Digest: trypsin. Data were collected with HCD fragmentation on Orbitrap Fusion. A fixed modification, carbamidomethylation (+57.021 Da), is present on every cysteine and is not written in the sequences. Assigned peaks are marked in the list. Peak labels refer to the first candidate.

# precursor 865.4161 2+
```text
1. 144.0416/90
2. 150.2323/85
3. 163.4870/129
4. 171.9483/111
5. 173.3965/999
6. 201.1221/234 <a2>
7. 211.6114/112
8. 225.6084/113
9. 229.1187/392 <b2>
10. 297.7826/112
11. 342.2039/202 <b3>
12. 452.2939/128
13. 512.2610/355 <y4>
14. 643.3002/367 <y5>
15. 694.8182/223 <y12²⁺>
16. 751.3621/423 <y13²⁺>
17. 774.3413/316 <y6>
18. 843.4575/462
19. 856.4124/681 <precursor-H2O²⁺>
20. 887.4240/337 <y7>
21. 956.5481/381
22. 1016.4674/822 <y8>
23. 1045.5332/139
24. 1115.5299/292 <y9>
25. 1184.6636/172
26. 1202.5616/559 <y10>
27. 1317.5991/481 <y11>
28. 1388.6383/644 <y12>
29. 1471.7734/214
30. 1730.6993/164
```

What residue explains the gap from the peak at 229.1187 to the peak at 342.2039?
Spacing 113.0852 -> leucine or isoleucine (L/I), residue mass 113.0841.

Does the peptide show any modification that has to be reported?
No, there is none to report.

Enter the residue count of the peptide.
A total of 15 residues.

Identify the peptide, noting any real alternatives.
EVIADSVELMMHAER 99%

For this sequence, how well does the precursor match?
The calculated m/z comes out at 865.4160, for an error of +0.1 ppm.